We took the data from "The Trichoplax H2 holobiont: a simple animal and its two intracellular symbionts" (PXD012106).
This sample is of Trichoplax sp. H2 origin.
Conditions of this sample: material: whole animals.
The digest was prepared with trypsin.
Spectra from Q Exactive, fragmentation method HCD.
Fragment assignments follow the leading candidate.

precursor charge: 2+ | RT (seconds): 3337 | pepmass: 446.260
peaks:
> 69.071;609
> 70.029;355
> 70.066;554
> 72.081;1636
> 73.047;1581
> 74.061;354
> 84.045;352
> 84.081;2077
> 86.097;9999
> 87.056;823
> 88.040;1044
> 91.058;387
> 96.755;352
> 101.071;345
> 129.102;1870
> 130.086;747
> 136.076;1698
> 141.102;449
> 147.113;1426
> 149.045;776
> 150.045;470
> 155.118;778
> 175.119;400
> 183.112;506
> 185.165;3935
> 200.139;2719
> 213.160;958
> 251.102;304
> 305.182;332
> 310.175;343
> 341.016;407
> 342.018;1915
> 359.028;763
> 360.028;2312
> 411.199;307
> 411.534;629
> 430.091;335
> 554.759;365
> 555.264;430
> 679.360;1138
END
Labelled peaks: 86.097 is imm(L/I), 185.165 is a2, 84.081 is imm(K-NH3), 129.102 is y1-H2O, 72.081 is imm(V), 147.113 is y1, 679.360 is y7, 213.160 is b2, 130.086 is y1-NH3, 74.061 is imm(T), 305.182 is y3
Candidate peptides:
  IVSSSLGTK - very likely
Elemental formula: C38H70N10O14; Calculated monoisotopic mass: 890.5073 Da; Explained intensity: 52%; Bond coverage: 3 of 8; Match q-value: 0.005